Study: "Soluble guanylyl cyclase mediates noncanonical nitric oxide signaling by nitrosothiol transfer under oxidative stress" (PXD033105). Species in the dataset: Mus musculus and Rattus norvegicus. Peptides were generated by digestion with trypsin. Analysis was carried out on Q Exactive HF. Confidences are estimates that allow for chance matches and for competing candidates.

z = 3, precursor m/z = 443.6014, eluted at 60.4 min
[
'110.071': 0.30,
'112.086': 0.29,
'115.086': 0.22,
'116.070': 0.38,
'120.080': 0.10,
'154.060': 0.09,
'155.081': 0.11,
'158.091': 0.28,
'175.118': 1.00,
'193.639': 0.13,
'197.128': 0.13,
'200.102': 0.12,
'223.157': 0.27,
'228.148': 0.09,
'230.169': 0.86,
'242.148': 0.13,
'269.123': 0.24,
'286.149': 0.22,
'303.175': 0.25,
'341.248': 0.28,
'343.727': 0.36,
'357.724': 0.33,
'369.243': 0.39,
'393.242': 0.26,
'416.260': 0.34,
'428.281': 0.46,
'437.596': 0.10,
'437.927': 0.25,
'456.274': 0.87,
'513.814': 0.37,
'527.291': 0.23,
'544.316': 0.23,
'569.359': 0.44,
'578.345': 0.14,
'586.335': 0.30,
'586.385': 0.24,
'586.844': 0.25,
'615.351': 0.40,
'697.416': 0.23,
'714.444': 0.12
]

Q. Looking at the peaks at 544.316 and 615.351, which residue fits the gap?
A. Observed 71.035, residue mass 71.037, matched to alanine (A).

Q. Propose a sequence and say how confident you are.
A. [TMT6plex]-RSLQAQLQR
Conf.: 99%
Competing matches: none close

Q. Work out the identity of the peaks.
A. imm(R-NH3) (112.086) | y1-NH3 (158.091) | y1 (175.118) | b1 2+ (193.639) | QA internal (200.102) | b2-H2O 2+ (228.148) | tag ion (230.169) | LQ internal (242.148) | y2-NH3 (286.149) | y2 (303.175) | b4 2+ (357.724) | b5 2+ (393.242) | y3 (416.260) | precursor-H2O 3+ (437.596) | precursor-NH3 3+ (437.927) | b2-NH3 (456.274) | b7 2+ (513.814) | y4-NH3 (527.291) | y4 (544.316) | b3-NH3 (569.359) | b3 (586.385) | y5 (615.351) | b4-NH3 (697.416) | b4 (714.444)